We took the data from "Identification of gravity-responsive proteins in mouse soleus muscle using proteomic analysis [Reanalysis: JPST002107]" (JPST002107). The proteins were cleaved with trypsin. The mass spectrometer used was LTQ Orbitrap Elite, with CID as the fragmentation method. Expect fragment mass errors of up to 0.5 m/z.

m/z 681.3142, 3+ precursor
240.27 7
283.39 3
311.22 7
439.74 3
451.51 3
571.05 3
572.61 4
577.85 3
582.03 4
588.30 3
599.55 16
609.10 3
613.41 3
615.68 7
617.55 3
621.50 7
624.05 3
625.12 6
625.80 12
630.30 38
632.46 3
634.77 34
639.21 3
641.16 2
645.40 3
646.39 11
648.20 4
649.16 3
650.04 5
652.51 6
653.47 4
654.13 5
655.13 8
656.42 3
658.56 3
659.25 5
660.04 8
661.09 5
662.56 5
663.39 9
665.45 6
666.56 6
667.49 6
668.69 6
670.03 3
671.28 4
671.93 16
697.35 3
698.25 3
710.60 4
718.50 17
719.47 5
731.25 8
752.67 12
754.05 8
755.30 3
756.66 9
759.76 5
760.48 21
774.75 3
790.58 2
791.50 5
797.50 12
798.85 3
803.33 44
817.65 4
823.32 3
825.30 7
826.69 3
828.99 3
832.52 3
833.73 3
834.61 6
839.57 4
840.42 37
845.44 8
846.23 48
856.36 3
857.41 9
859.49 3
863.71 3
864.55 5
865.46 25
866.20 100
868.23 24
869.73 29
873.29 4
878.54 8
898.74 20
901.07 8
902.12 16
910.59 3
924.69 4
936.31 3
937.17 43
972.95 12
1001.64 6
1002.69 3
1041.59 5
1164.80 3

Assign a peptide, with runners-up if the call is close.
FVFHNEQVYC(cam)PDC(cam)AKK
How sure: secure
Other possibilities: none in contention

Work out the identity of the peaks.
- 599.55: y14+++
- 625.80: y10-H2O++
- 634.77: y10++
- 645.40: b5
- 718.50: y6
- 719.47: y6 M+1
- 756.66: y12++
- 898.74: y14++
- 1041.59: y8